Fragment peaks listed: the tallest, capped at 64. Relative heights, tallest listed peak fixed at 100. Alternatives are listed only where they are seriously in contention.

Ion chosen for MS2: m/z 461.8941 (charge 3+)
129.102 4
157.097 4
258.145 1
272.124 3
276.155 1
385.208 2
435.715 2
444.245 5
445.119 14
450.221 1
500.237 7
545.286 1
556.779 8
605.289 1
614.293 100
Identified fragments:
ion	m/z
y6²⁺	435.715
y7²⁺ +E	500.237
y8²⁺ +I	556.779
y9²⁺ +D	614.293
b2 +GV	157.097
b3 +D	272.124
b4 +I	385.208
a2	129.102
Interpretation: GVDIEYFTFHR 99%
Mods: none; Theoretical neutral mass: 1382.6619 Da; Error: -1.0 ppm; Matched intensity: 84%; Backbone bonds with an ion: 4 of 10; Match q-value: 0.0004; Measured neutral mass: 1382.660 Da

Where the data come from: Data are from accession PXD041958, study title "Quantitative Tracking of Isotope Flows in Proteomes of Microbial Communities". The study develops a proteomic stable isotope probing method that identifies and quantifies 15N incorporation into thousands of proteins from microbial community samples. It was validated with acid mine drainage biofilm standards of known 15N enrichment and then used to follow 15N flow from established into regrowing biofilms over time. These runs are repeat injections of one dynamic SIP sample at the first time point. Experimental condition: organism: acid mine drainage microbial community; material: biofilm; time: time point 0; setting: laboratory bioreactor, 40 °C, aerobic. The protein sample was treated with trypsin for digestion. Instrument: LTQ Orbitrap Velos; fragmentation: CID.